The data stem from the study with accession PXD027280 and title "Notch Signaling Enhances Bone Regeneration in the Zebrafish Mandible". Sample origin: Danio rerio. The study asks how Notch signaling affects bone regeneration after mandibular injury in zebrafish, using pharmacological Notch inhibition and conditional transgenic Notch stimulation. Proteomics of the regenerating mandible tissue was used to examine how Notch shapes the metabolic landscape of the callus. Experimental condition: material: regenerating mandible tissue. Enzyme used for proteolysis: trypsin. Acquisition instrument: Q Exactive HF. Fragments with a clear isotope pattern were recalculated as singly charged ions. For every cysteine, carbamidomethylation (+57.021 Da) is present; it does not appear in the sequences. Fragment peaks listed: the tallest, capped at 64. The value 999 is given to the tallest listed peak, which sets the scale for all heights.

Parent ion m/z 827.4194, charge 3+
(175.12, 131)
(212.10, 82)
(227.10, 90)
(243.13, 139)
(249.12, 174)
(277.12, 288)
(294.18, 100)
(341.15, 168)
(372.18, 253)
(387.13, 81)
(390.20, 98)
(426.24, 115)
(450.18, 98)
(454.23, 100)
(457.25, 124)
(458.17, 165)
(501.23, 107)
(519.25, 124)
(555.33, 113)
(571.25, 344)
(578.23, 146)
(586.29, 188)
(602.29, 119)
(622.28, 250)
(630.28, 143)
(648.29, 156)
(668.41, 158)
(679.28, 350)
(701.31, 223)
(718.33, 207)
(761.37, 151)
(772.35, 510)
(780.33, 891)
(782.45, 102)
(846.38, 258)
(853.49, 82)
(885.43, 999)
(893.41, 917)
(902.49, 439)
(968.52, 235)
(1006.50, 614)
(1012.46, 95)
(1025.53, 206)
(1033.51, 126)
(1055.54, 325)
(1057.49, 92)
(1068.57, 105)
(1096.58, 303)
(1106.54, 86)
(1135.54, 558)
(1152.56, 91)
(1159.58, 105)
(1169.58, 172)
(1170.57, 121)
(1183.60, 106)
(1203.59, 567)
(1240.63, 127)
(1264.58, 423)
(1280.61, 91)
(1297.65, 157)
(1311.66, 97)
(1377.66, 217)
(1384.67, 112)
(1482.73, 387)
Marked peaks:
mz,ion
294.18,y2
457.25,y3
586.29,y4
701.31,y5
772.35,y6
885.43,y7
1055.54,y9
1169.58,y10
1297.65,y12
1384.67,y13
555.33,b5
668.41,b6
782.45,b7
853.49,b8
968.52,b9
1025.53,b10
1096.58,b11
1183.60,b12
1240.63,b13
1311.66,b14
1482.73,b16
1152.56,y10-NH3
1280.61,y12-NH3
Candidate: DRLGLLNADGASGANGIIADEYFK
Probability correct: 0.99
Mods: none | Error: +0.8 ppm | Bond coverage: 18 of 23 | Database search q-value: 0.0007 | Protein's organism: Danio rerio | Residues whose order the peaks leave open: D1-L5, F23-K24